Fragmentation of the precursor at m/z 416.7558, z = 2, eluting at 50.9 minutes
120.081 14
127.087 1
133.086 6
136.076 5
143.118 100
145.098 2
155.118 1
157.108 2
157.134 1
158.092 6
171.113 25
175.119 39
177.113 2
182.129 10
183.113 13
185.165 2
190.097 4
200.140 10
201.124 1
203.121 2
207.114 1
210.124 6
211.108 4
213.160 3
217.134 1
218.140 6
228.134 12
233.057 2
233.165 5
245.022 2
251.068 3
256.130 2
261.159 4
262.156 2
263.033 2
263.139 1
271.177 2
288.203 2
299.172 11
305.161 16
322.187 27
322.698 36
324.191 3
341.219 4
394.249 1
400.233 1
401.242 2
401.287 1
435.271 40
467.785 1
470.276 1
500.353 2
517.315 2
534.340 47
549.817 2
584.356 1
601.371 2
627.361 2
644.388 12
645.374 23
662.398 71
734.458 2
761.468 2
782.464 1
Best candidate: AVQVLFR
Estimated confidence: 0.99
Calculated mass: 831.4967 Da
Error: +0.4 ppm
Cleavages seen: 6 of 6
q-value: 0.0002
Species: Salpingoeca rosetta
Explained peaks: 120.081 immonium F; 143.118 a_2; 157.108 y_1-H2O; 158.092 y_1-NH3; 171.113 b_2; 175.119 y_1; 185.165 int(VL-CO); 200.140 int(VQ-CO); 213.160 int(VL); 228.134 int(VQ); 233.165 int(LF-CO); 261.159 int(LF); 271.177 a_3; 299.172 b_3; 305.161 y_2-NH3; 322.187 y_2; 341.219 int(QVL); 435.271 y_3; 517.315 y_4-NH3; 534.340 y_4; 645.374 y_5-NH3; 662.398 y_5; 761.468 y_6

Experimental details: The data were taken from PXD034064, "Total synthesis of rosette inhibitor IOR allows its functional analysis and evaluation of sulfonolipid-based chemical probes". The digest was prepared with trypsin.